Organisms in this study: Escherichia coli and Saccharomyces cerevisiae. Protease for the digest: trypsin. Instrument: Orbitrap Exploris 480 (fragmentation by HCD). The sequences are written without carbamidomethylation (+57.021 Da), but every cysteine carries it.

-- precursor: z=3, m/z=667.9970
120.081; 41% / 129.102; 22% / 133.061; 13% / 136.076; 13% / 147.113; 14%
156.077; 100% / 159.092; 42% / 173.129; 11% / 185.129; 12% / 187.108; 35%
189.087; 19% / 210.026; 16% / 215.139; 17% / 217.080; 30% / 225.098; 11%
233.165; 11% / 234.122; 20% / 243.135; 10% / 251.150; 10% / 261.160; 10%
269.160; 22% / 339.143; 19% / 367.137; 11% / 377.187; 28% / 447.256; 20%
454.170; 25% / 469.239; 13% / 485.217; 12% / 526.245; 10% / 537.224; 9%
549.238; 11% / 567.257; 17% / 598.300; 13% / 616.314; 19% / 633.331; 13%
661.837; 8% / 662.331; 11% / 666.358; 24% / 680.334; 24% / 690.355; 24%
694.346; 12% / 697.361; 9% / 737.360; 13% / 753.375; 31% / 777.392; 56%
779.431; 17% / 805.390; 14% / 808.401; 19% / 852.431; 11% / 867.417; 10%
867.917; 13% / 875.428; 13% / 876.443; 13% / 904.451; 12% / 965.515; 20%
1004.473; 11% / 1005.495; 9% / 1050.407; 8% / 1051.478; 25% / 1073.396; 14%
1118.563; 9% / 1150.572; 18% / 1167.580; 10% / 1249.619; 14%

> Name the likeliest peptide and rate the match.
GGDHSILGAQDVVHFAELH
Assignment confidence: 99%

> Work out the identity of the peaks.
y1: 156.077
imm(F): 120.081
y6: 753.375
y6^2: 377.187
b11: 1051.478
b5: 454.170
b7: 680.334
y2: 269.160
y5: 616.314
b9: 808.401
a4: 339.143
EL-28 internal: 215.139
b6: 567.257
b13: 1249.619
y4: 469.239
y5-18: 598.300
b8: 737.360
b17^2 M+1: 867.917
HFAE internal: 485.217
y7: 852.431
precursor-17^3: 662.331
b4: 367.137
HS internal: 225.098
b6-18: 549.238
EL internal: 243.135
y2-18: 251.150
b11^2: 526.245
b17^2: 867.417
y12^2: 661.837

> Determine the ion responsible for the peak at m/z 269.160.
That peak, m/z 269.160, is y2: the last 2 residues (LH), charge 1+.

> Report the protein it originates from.
Bifunctional uridylyltransferase/uridylyl-removing enzyme (glnD, Q8X8Y6, Escherichia coli), residues 521 to 539.

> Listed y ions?
y1, y2, y4, y5, y6, y7 and y12.